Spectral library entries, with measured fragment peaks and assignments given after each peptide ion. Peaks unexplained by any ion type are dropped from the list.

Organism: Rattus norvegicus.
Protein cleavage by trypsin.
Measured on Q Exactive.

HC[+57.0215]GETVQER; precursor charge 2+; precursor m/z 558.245
175.118 82 y1
270.100 9 a2
298.096 57 b2
432.217 6 y3
531.290 5 y4
549.241 16 parent-H2O++
585.206 5 b5
632.344 17 y5
801.364 5 y7-NH3
818.397 96 y7
960.406 8 y8-H2O
978.419 100 y8
Assignment confidence: 0.99

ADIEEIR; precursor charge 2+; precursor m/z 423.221
158.093 9 y1-NH3
159.076 27 a2
175.119 31 y1
187.070 27 b2
201.123 35 int(DI-CO)
215.139 12 int(IE-CO)
229.117 13 int(DI)
243.132 11 int(IE)
271.178 6 y2-NH3
288.204 51 y2
417.248 36 y3
528.283 11 y4-H2O
546.286 100 y4
659.370 55 y5
774.395 22 y6
Assignment confidence: 0.98

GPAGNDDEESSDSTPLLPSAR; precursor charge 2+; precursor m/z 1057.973
127.086 10 a2
155.081 12 b2
175.118 14 y1
226.119 9 b3
283.137 2 b4
380.153 7 b5-NH3
397.180 4 b5
413.219 8 y4-NH3
430.237 100 y4
543.328 15 y5
753.458 40 y7
854.510 4 y8
941.543 13 y9
1143.594 13 y11
1230.629 12 y12
1359.688 10 y13
1488.734 5 y14
Assignment confidence: 0.99

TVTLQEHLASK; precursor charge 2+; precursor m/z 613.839
129.103 73 y1-H2O
130.087 7 y1-NH3
147.113 14 y1
173.128 100 a2
187.143 15 int(TL-CO)
201.123 33 b2
215.139 6 int(TL)
234.146 8 y2
284.162 8 b3-H2O
302.171 10 b3
555.328 9 y5
684.360 11 y6
795.401 6 y7-NH3
812.434 13 y7
925.503 10 y8
1026.562 28 y9
Assignment confidence: 0.99